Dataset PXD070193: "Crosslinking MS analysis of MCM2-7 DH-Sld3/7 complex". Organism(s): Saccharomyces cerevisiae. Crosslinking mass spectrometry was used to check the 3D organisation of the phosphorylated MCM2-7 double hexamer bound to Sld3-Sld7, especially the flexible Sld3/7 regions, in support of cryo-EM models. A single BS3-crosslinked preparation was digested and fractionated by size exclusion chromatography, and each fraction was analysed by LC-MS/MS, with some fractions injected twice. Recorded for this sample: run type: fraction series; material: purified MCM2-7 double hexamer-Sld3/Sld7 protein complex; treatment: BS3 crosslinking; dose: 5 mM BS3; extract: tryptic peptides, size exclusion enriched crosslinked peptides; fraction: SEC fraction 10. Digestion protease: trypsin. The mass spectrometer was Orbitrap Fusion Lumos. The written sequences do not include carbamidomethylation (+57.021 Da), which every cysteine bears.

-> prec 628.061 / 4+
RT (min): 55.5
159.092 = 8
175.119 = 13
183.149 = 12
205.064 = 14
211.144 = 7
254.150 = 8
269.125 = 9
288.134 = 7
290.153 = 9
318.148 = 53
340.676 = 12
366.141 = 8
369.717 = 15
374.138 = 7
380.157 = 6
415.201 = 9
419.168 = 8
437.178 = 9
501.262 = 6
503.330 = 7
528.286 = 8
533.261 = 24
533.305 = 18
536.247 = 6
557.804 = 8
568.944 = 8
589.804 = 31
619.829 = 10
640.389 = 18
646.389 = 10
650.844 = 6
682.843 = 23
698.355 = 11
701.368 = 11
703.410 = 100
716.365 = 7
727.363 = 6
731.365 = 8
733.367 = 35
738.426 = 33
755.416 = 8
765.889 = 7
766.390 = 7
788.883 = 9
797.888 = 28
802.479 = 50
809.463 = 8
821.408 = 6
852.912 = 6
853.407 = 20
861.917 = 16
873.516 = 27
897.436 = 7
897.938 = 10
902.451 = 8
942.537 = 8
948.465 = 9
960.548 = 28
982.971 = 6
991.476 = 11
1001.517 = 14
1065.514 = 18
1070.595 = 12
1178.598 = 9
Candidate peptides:
- M[Oxidation]GIPLSTAQETWLYM[Oxidation]DHSIKR, very high
PTMs: oxidation on M1 and oxidation on M15
Explained intensity: 56%
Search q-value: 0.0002
Organism: Saccharomyces cerevisiae
Observed mass: 2508.215 Da
Identified fragments: 175.119 = y1, 503.330 = y4, 640.389 = y5, 755.416 = y6, 902.451 = y7, 1065.514 = y8, 533.261 = y8++, 1178.598 = y9, 589.804 = y9++, 682.843 = y10++, 733.367 = y11++, 797.888 = y12++, 861.917 = y13++, 897.436 = y14++, 991.476 = y16++, 731.365 = y18+++, 205.064 = b2, 318.148 = b3, 415.201 = b4, 528.286 = b5, 716.365 = b7, 1001.517 = y8-CH4SO, 501.262 = y8-CH4SO++, 557.804 = y9-CH4SO++, 650.844 = y10-CH4SO++, 701.368 = y11-CH4SO++, 765.889 = y12-CH4SO++, 788.883 = y12-H2O++, 852.912 = y13-H2O++, 853.407 = y13-NH3++, 982.971 = y16-NH3++, 254.150 = b3-CH4SO, 698.355 = b7-H2O, 290.153 = a3, 183.149 = int IP-CO, 211.144 = int IP, 288.134 = int TW, 159.092 = immonium W, 766.390 = y12-CH4SO++ 13C, 897.938 = y14++ 13C